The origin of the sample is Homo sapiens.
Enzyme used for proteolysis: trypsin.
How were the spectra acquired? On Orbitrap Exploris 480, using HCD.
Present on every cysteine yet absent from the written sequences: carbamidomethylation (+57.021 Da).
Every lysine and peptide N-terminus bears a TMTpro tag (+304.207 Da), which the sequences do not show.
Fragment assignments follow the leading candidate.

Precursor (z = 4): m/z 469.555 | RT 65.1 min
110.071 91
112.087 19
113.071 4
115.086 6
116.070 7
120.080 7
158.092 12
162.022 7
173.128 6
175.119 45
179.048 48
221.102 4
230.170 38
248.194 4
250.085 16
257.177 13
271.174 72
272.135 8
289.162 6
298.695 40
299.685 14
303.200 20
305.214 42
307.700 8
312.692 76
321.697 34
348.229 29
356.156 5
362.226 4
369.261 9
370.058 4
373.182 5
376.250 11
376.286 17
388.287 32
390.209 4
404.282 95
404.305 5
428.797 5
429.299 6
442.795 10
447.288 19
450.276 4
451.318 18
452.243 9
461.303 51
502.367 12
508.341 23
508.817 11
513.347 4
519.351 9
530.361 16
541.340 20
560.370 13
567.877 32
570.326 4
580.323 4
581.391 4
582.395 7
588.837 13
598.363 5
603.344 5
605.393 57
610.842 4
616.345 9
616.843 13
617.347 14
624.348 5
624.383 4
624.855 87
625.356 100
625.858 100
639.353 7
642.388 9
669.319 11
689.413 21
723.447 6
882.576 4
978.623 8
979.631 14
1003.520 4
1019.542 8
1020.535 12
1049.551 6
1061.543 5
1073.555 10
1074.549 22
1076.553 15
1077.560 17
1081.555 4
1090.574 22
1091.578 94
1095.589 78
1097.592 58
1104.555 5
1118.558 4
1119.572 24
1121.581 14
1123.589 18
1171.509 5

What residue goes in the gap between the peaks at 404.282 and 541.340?
Delta = 137.058; match: histidine (H) (residue mass 137.059).

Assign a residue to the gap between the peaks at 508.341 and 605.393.
The gap comes to 97.052. The residue that fits is proline (P), residue mass 97.053.

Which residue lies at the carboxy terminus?
Lysine, symbol K.

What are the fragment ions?
451.318  y1 +K
508.341  y2 +G
605.393  y3 +P
303.200  y3++
519.351  y4++ +K
567.877  y5++ +P
404.282  b1 +V
541.340  b2 +H
271.174  b2++
642.388  b3 +T
321.697  b3++
624.383  b3-H2O
312.692  b3-H2O++
723.447  b4-H2O
362.226  b4-H2O++
376.286  a1
513.347  a2
110.071  immonium H
305.214  intact tag

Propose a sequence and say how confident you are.
VHTVPKPGK
Confidence: 99%

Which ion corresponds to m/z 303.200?
The signal at m/z 303.200 is annotated y3++: the last 3 residues (PGK), charge 2+.

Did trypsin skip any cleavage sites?
Zero.

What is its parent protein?
Arginyl-tRNA--protein transferase 1 (ATE1, O95260), residues 188 to 196.